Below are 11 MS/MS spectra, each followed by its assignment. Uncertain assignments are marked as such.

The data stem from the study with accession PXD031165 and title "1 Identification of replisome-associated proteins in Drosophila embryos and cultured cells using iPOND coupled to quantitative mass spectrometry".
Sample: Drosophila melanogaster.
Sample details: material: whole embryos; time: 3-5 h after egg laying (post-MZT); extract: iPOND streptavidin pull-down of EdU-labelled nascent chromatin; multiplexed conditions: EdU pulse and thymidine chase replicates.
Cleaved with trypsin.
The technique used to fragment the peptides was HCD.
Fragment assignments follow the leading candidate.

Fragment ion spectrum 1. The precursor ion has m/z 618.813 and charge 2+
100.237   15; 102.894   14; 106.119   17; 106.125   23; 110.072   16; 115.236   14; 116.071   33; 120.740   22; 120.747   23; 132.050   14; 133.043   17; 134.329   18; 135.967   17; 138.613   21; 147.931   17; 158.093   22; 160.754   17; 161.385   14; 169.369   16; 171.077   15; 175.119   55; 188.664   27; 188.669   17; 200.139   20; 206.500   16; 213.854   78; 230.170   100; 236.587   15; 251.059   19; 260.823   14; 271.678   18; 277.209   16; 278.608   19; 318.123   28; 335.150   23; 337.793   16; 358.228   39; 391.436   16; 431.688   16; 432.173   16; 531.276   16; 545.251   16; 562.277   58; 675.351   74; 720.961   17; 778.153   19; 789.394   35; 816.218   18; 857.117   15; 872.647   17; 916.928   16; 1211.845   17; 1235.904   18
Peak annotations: y1 +R = 175.119, y2 +C(+57.02) = 335.150, y4 +NL = 562.277, b1 +(+229.16)-Q = 358.228, b4 +TTD = 675.351, b5 +N = 789.394, y1-17 = 158.093, y2-17 = 318.123, y4-17 = 545.251, y7-17^2 = 431.688, TTDN internal = 432.173, immonium C(cam) = 133.043, whole tag = 230.170
Call: (+229.16)-QTTDNLC(+57.02)R
How sure: fair, 80%

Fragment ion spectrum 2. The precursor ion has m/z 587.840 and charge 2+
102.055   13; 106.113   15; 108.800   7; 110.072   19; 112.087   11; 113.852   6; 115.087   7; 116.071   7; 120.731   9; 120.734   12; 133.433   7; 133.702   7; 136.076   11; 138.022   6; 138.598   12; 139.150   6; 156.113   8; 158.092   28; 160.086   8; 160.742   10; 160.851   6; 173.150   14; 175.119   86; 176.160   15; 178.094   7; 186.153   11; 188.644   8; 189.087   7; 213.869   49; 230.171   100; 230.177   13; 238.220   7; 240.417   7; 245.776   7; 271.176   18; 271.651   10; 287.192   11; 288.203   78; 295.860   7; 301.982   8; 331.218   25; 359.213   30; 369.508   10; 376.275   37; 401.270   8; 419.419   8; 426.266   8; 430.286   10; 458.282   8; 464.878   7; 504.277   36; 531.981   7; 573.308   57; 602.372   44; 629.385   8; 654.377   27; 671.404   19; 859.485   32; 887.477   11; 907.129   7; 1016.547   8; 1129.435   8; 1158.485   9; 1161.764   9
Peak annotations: y1 +R = 175.119, y2 +L = 288.203, y4 +SE = 504.277, b1 +(+229.16)-G = 287.192, b4 +RLD = 671.404, b6 +SE = 887.477, y1-17 = 158.092, y2-17 = 271.176, b2-17 = 426.266, b4-17 = 654.377, a6 = 859.485, immonium E = 102.055, immonium R-17 = 112.087, whole tag = 230.171
Call: (+229.16)-GRLDSELR
How sure: tentative, 60%

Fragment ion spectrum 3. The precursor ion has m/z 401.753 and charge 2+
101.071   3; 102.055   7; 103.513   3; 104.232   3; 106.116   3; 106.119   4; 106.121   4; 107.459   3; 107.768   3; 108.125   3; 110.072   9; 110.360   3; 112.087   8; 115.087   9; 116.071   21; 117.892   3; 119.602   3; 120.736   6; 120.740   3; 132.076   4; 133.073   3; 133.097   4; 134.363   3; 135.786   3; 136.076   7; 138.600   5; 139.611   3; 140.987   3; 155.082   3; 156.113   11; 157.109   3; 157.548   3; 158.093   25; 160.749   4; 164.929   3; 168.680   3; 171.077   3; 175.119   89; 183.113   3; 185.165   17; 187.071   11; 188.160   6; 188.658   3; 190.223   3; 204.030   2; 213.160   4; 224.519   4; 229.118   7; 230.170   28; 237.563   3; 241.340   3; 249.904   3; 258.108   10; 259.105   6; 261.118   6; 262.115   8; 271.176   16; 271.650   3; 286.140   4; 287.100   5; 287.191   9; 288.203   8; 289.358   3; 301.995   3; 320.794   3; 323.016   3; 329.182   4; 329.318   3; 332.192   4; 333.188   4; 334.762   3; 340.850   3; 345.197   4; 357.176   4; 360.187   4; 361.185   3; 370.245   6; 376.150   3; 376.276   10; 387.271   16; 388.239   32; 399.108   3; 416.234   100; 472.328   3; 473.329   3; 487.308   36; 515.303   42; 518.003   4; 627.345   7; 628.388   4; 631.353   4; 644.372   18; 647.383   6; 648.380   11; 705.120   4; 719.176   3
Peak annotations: none
Call: unidentified

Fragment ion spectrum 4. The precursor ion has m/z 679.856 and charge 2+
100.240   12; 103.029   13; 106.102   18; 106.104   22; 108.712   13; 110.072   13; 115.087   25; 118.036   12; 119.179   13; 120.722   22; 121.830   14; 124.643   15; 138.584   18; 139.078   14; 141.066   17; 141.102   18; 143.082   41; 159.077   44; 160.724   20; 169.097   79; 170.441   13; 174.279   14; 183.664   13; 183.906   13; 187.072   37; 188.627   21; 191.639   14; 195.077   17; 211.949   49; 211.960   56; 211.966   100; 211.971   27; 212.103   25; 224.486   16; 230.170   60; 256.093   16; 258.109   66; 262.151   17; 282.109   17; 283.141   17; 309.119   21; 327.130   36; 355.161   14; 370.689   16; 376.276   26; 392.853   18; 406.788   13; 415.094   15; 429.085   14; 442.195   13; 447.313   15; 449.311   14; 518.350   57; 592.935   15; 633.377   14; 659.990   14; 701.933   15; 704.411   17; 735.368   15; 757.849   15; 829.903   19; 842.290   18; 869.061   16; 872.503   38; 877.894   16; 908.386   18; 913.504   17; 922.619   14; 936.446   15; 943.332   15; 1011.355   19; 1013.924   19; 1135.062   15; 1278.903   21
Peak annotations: none
Call: no confident match

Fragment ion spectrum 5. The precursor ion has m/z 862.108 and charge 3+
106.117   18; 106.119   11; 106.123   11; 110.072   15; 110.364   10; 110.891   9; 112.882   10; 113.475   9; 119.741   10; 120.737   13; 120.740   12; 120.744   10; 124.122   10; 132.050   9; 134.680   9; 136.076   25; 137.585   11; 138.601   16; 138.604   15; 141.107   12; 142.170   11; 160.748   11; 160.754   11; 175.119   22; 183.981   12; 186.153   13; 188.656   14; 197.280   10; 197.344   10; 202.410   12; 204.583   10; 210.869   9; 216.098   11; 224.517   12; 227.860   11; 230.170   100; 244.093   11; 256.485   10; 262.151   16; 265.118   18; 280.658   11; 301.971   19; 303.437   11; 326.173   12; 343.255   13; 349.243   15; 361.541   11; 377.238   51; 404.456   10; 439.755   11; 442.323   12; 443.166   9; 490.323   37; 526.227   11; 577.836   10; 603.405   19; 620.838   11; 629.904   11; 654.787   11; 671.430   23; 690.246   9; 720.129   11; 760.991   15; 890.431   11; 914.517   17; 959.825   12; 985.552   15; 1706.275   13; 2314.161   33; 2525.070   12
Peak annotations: none
Call: unidentified

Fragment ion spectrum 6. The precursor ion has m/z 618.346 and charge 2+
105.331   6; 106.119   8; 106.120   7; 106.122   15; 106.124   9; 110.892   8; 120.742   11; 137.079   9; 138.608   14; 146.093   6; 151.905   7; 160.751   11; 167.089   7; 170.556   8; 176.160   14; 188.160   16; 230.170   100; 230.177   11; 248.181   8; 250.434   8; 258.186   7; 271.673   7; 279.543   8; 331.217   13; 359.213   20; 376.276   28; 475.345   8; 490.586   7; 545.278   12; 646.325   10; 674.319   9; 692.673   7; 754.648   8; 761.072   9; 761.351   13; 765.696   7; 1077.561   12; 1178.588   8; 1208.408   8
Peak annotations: y1 +K(+229.16) = 376.276, y2 +V = 475.345, b1 +(+229.16)-E = 359.213, b3 +GE = 545.278, b4 +E = 674.319, b5 +S = 761.351, a1 = 331.217, a4 = 646.325, whole tag = 230.170
Call: (+229.16)-EGEESVK(+229.16)
How sure: good, 85%
Protein's organism: Drosophila melanogaster

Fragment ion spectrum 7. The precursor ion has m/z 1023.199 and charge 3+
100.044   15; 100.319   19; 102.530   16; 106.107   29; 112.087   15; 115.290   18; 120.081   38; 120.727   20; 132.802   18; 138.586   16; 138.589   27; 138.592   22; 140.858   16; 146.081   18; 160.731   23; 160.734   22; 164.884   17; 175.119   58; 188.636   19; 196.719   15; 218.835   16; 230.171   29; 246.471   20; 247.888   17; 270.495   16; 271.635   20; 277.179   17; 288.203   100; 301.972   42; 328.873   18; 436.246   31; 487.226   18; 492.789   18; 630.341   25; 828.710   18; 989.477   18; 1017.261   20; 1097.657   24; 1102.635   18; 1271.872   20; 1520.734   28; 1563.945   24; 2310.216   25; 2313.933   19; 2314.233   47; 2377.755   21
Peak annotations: y1 +R = 175.119, y2 +L = 288.203, b3 +(+229.16)-RED = 630.341, b5^2 +LQ = 436.246, b6^2 +L = 492.789, b7 +I = 1097.657, immonium R-17 = 112.087, immonium F = 120.081, whole tag = 230.171
Call: (+229.16)-REDLQLIAISDDSFLTLMTESGDLR
How sure: good, 90%
Protein's organism: Drosophila melanogaster

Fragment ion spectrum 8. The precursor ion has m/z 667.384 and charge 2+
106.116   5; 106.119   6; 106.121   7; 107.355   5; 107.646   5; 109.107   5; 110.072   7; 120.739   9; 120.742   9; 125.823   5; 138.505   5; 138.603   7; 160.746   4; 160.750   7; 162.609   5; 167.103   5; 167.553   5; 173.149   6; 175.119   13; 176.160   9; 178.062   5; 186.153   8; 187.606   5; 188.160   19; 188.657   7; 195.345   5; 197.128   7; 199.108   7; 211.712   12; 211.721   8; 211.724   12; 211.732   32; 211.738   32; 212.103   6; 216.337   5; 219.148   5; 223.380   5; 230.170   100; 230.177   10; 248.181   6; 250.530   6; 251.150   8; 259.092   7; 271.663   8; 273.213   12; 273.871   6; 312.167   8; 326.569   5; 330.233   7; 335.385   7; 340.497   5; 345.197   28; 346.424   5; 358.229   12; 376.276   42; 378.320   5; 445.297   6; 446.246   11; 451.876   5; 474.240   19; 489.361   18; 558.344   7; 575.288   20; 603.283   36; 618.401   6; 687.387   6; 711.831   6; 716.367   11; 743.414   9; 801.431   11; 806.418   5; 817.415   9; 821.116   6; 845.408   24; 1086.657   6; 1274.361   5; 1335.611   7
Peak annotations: y1 +K(+229.16) = 376.276, y2 +L = 489.361, y3 +E = 618.401, b1 +(+229.16)-D = 345.197, b2 +E = 474.240, b3 +E = 603.283, b4 +L = 716.367, b5 +E = 845.408, a2 = 446.246, a3 = 575.288, a5 = 817.415, whole tag = 230.170
Call: (+229.16)-DEELELK(+229.16)
How sure: fair, 80%

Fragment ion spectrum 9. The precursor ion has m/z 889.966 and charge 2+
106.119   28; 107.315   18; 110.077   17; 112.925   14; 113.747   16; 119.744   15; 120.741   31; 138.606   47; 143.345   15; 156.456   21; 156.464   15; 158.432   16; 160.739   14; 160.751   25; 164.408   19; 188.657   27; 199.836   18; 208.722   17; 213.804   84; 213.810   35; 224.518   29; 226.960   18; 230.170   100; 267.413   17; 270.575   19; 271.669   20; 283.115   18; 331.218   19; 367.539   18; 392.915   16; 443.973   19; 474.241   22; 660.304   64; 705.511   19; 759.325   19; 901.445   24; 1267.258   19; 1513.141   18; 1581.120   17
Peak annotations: b2 +(+229.16)-ED = 474.241, b4 +AD = 660.304, b6 +LQ = 901.445, a1 = 331.218, whole tag = 230.170
Call: (+229.16)-EDADLQLEMEK(+229.16)
How sure: tentative, 40%

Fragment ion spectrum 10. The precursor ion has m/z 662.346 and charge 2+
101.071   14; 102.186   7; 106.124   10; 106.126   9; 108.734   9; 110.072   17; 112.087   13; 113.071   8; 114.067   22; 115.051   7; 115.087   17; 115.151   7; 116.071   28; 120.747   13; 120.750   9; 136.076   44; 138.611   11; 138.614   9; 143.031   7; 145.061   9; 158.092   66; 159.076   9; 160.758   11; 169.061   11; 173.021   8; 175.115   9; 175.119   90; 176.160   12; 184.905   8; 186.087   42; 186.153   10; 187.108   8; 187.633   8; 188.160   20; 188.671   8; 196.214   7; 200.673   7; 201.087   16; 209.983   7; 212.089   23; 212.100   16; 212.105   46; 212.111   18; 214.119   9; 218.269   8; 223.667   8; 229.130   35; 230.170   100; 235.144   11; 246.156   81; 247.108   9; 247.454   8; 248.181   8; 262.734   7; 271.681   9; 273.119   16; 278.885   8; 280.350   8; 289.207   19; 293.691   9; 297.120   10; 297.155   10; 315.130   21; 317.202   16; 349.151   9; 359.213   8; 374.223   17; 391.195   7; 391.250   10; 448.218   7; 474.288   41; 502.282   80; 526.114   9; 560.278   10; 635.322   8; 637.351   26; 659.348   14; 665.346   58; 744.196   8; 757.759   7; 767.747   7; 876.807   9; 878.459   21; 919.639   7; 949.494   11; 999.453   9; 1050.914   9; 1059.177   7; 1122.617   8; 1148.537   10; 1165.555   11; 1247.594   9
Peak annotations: none
Call: unidentified

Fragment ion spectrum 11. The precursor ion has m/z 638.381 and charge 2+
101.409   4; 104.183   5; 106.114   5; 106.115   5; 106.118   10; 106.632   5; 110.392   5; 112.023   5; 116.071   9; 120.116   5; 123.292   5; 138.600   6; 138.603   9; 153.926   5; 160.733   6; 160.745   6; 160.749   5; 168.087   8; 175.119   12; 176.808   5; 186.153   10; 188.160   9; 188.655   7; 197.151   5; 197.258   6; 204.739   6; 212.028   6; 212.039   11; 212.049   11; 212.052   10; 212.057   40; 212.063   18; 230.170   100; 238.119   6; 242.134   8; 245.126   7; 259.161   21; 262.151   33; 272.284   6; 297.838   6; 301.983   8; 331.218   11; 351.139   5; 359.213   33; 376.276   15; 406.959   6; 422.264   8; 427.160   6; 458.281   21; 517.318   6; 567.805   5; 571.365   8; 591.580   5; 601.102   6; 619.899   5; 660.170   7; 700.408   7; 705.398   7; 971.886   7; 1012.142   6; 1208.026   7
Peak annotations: y1 +K(+229.16) = 376.276, y4 +EAE = 705.398, b1 +(+229.16)-E = 359.213, b2 +V = 458.281, b3 +I = 571.365, b4 +E = 700.408, a1 = 331.218, whole tag = 230.170
Call: (+229.16)-EVIEAEK(+229.16)
How sure: tentative, 55%